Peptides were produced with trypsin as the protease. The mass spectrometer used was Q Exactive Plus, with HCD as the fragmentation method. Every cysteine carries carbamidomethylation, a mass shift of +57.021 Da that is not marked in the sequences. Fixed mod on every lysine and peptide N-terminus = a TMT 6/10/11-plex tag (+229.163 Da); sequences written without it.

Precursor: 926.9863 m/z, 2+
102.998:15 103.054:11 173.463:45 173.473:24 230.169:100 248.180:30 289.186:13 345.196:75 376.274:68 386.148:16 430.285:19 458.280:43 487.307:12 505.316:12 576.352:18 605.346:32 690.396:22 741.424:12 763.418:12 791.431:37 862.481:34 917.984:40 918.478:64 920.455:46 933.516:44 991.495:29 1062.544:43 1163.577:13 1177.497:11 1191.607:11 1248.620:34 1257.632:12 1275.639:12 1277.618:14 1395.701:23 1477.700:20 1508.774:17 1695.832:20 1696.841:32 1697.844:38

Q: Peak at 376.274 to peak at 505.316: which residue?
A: The spacing of 129.042 matches glutamate (E), whose residue mass is 129.043.

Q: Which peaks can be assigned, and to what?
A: y1 +K = 376.274, y2 +E = 505.316, y3 +A = 576.352, y4 +N = 690.396, y6 +AT = 862.481, y7 +A = 933.516, y9 +EE = 1191.607, y10 +G = 1248.620, y11 +F = 1395.701, y12 +L = 1508.774, b1 +D = 345.196, b2 +L = 458.280, b3 +F = 605.346, b6 +GEE = 920.455, b7 +A = 991.495, b9 +AT = 1163.577, b10 +N = 1277.618, b12 +AE = 1477.700, y2-H2O = 487.307, a2 = 430.285, p-H2O(2+) = 917.984, p-NH3(2+) = 918.478, tag ion = 230.169

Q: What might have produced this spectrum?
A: DLFGEEAATNAEK (prob. 99%)

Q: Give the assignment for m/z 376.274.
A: The peak at m/z 376.274 is assigned to y1, which represents the last residue (K), charge 1+.

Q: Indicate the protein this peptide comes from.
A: Putative cohesin complex protein (CTHT_0056640, G0SCB6, Chaetomium thermophilum), residues 538 to 550.